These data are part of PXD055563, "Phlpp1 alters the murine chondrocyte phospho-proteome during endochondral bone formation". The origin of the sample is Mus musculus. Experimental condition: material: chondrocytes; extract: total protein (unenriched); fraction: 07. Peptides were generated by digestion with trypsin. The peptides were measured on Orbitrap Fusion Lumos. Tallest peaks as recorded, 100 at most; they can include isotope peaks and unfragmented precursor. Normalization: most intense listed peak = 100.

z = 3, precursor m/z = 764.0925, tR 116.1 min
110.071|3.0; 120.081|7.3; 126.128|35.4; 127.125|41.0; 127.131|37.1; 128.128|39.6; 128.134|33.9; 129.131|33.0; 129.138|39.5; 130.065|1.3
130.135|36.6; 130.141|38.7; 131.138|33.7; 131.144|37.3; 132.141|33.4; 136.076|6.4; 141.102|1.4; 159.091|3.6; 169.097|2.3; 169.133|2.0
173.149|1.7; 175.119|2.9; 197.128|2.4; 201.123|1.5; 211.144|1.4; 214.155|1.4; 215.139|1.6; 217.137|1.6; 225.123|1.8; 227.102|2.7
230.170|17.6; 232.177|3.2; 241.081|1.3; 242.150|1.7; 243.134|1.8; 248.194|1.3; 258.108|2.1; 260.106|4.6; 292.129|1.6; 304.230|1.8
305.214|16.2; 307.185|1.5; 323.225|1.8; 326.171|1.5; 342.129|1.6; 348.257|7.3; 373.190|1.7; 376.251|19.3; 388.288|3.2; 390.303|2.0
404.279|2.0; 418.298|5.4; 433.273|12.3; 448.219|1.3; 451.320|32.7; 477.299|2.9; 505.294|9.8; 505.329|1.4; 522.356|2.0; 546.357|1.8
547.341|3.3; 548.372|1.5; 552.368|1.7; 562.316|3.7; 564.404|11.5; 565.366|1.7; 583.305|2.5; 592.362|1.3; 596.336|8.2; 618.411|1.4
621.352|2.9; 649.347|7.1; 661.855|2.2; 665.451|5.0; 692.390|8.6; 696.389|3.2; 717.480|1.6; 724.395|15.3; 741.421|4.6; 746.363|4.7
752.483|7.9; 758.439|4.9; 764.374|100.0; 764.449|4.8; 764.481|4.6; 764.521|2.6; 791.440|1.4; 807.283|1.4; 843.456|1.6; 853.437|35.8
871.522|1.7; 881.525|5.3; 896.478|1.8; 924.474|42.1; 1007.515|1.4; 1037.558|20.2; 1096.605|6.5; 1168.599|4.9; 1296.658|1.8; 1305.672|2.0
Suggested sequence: [TMTpro]-QYQEALMQLESTLK[TMTpro] [0.99]
Formula: C89[13C]14H170N20[15N]4O31S
Precursor error: +0.9 ppm
Matched intensity: 69%
Cleavages seen: 13 of 13
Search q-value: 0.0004
Order taken from the database: none
What each peak is:
mz,ion
126.128,tag reporter
127.125,tag reporter
127.131,tag reporter
128.128,tag reporter
128.134,tag reporter
129.131,tag reporter
129.138,tag reporter
130.135,tag reporter
130.141,tag reporter
131.138,tag reporter
131.144,tag reporter
132.141,tag reporter
136.076,immonium Y
197.128,internal TL-H2O
214.155,internal QL-CO
215.139,internal TL
225.123,internal LE-H2O
242.150,internal QL
243.134,internal LE
258.108,internal QE
260.106,internal MQ
292.129,internal YQ
305.214,whole tag
373.190,internal LMQ
433.273,b1
451.320,y1
564.404,y2
596.336,b2
665.451,y3
724.395,b3
752.483,y4
853.437,b4
881.525,y5
896.478,a5
924.474,b5
1037.558,b6
1168.599,b7
1296.658,b8